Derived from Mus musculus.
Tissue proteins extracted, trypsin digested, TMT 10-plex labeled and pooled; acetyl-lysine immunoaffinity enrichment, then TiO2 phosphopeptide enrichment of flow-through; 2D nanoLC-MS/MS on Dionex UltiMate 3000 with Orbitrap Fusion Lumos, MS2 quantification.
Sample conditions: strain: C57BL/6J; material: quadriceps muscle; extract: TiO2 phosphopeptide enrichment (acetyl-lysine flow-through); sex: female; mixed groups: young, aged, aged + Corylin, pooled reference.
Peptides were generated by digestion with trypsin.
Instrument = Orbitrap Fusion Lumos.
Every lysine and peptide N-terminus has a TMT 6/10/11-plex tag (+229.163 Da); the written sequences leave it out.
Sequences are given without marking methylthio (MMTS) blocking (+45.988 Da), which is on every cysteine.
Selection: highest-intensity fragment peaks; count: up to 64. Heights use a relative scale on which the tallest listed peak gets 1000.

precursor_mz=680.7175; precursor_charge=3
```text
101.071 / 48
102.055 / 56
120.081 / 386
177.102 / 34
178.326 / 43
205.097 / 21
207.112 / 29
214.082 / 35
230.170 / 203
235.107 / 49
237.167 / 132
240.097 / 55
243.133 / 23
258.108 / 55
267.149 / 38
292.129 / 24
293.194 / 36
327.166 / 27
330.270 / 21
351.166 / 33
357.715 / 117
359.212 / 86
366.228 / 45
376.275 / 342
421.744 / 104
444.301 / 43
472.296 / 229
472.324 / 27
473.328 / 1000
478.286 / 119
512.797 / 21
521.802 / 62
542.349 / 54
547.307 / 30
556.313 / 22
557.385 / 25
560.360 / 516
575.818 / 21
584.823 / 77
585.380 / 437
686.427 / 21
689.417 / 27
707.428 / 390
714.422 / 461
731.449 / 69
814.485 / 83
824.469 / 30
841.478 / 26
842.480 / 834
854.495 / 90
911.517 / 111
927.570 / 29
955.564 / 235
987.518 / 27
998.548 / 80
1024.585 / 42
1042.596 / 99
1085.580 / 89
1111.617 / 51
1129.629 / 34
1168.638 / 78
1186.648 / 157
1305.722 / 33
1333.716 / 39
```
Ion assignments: 101.071 is immonium Q, 102.055 is immonium E, 120.081 is immonium F, 177.102 is internal-GF-CO, 205.097 is internal-GF, 207.112 is internal-FS-CO, 230.170 is intact tag, 235.107 is internal-FS, 237.167 is y2++, 240.097 is internal-EQ-H2O, 243.133 is internal-IE, 258.108 is internal-EQ, 292.129 is internal-SGF, 359.212 is b1+, 376.275 is y1+, 444.301 is a2+, 472.296 is b2+, 473.328 is y2+, 542.349 is y3-H2O+, 557.385 is a3+, 560.360 is y3+, 585.380 is b3+, 686.427 is a4+, 689.417 is y4-H2O+, 707.428 is y4+, 714.422 is b4+, 814.485 is a5+, 824.469 is b5-H2O+, 842.480 is b5+, 854.495 is y5+, 911.517 is y6+, 927.570 is a6+, 955.564 is b6+, 998.548 is y7+, 1024.585 is b7-H2O+, 1042.596 is b7+, 1085.580 is y8+, 1111.617 is b8-H2O+, 1129.629 is b8+, 1168.638 is b9-H2O+, 1186.648 is b9+, 1305.722 is a10+, 1333.716 is b10+
Candidate sequences:
  Q(deam)IIEQLSSGFFSPK (0.99)
Molecular formula: C89[13C]8H152N18[15N]2O27 | Calculated mass: 2039.1345 Da | Share of listed intensity explained: 87% | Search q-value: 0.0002 | Neutral mass: 2039.131 Da